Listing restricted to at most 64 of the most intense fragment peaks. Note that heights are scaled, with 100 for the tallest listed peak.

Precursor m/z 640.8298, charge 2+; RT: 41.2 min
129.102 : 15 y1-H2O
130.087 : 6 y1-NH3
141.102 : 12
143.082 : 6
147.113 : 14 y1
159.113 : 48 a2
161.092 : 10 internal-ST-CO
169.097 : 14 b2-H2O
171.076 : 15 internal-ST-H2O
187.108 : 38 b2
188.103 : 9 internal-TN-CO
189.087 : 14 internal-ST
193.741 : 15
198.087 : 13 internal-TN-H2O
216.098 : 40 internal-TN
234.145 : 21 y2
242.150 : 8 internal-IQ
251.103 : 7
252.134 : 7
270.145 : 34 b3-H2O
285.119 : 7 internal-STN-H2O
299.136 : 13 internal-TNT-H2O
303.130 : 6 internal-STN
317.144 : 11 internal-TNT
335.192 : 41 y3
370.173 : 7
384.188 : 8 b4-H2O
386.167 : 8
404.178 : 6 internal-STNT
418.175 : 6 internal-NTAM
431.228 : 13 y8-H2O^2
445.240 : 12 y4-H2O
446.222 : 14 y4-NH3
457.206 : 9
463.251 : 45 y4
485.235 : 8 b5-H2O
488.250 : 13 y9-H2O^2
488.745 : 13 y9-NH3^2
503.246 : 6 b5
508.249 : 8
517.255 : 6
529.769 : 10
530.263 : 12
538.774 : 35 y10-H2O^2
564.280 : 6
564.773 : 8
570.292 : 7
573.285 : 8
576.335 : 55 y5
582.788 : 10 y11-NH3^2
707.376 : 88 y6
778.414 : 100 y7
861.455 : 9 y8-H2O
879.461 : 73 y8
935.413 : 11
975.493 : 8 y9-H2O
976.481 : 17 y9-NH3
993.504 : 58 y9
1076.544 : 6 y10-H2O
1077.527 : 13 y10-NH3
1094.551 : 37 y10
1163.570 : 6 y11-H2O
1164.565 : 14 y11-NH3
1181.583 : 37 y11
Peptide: VSTNTAMIQTSK
Chance of being right: 0.99
Other possibilities: none
PTMs: none
Elemental formula: C52H93N15O20S
Calculated mass: 1279.6442 Da
Precursor mass error: +0.7 ppm
Matched intensity: 88%
Bond coverage: 11 of 11
From protein: Keratin, type I cytoskeletal 13 (KRT13, P13646)
Species: Homo sapiens
Observed mass: 1279.645 Da
Order not shown by the fragments: none

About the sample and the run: Sample: Homo sapiens. Conditions of this sample: material: saliva; clinical group: healthy; fraction: 6. The method of fragmentation was HCD.